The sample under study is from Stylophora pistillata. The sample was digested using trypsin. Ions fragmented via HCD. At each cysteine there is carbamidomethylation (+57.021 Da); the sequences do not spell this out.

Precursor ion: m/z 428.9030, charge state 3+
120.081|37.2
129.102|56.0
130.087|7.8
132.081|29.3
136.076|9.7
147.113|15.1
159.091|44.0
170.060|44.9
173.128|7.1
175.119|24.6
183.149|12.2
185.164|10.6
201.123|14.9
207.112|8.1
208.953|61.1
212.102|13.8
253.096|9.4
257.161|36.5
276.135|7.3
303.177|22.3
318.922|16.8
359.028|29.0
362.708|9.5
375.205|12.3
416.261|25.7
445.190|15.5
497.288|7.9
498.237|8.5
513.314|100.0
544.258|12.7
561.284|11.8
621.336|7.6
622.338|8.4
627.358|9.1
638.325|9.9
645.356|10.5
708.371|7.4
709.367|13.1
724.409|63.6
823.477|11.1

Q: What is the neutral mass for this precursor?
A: It is 1283.687 Da, since (m/z − 1.00728) × 3 gives that value.

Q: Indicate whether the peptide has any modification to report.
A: Yes, as follows: oxidation on M2.

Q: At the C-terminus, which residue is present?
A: That is arginine (R).

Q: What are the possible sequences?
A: WM(+15.99)KVPNPLQR - 99%

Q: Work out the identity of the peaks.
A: 175.119 -> y1 +R, 303.177 -> y2 +Q, 416.261 -> y3 +L, 513.314 -> y4 +P, 257.161 -> y4++, 627.358 -> y5 +N, 724.409 -> y6 +P, 362.708 -> y6++, 823.477 -> y7 +V, 561.284 -> b4, 445.190 -> b3-NH3, 497.288 -> b4-CH4SO, 544.258 -> b4-NH3, 212.102 -> internal-PN, 276.135 -> internal-M(+15.99)K, 375.205 -> internal-M(+15.99)KV, 159.091 -> imm W

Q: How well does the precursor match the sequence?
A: m/z calculated: 428.9009. Resulting error: +4.9 ppm.